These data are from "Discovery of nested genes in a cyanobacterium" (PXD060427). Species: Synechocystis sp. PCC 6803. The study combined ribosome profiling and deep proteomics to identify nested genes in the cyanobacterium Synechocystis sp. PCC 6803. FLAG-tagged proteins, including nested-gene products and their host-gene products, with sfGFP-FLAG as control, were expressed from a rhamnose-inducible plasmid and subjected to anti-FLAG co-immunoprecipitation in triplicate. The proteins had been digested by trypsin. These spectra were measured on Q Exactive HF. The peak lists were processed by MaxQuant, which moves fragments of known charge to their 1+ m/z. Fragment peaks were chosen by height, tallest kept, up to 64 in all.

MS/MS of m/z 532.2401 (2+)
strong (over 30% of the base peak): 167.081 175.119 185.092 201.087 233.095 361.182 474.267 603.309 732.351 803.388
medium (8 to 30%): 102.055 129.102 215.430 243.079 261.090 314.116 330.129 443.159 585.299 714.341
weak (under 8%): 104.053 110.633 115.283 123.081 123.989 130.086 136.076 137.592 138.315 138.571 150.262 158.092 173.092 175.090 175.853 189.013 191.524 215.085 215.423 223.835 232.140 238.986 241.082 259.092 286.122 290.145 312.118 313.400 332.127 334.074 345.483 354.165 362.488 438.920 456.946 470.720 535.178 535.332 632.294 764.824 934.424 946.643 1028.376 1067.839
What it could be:
1. EMAEEIADR: 99%
Cleavages seen: 8 of 8
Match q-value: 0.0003
From protein: Membrane-associated protein slr1513 (slr1513, P73954)
Location: 70-78
Organism: Synechocystis sp.
Residues the ladder does not order: none
Interpreted peaks: 102.06 = a1, 104.05 = imm(M), 158.09 = y1-NH3, 173.09 = internal-AE-CO, 175.12 = y1, 201.09 = internal-AE, 233.10 = a2, 241.08 = internal-EE-H2O, 243.08 = b2-H2O, 259.09 = internal-EE, 261.09 = b2, 290.15 = y2, 312.12 = internal-AEE-H2O, 314.12 = b3-H2O, 330.13 = internal-AEE, 332.13 = b3, 361.18 = y3, 443.16 = b4-H2O, 474.27 = y4, 585.30 = y5-H2O, 603.31 = y5, 714.34 = y6-H2O, 732.35 = y6, 803.39 = y7, 934.42 = y8